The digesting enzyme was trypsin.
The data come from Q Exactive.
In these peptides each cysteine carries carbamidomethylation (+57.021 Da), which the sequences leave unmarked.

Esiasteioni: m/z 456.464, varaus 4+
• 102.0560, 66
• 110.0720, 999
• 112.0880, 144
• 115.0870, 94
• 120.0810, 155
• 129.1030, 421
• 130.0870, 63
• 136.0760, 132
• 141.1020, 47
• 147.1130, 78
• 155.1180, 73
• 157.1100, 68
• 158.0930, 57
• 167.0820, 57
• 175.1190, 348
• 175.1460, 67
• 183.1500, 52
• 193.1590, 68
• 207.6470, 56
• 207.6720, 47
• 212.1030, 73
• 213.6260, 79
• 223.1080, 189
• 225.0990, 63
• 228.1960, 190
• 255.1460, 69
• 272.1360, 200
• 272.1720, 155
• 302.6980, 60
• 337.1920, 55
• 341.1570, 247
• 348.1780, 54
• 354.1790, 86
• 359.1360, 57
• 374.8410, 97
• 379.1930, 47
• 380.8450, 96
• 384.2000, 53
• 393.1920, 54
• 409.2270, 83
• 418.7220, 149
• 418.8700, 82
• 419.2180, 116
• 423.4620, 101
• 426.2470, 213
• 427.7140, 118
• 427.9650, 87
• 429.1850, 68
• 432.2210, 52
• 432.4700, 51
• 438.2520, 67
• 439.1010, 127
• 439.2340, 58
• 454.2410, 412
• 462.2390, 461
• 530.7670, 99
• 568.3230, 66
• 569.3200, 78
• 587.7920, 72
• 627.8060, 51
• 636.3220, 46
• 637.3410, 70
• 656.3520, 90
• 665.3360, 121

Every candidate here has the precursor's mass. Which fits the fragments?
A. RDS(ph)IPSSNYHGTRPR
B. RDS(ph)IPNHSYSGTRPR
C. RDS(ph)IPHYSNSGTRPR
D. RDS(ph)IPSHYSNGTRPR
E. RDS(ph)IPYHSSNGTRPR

B

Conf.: firm, 99%
Ion assignments: {"Imm-H": 110.0720, "Imm-R-NH3": 112.0880, "Imm-Y": 136.0760, "y1-H2O": 157.1100, "y1-NH3": 158.0930, "y1": 175.1190, "PN internal": 212.1030, "HS internal": 225.0990, "y2-NH3": 255.1460, "b2": 272.1360, "y2": 272.1720, "y6(2+)": 337.1920, "b3-H3PO4": 341.1570, "y9(3+)": 354.1790, "y7(2+)": 418.7220, "b4-H3PO4": 454.2410, "y8(2+)": 462.2390, "y9(2+)": 530.7670, "y5-H2O": 568.3230, "y5-NH3": 569.3200, "y10(2+)": 587.7920, "y11-NH3(2+)": 627.8060, "y11(2+)": 636.3220, "y6-NH3": 656.3520, "b6-H3PO4": 665.3360}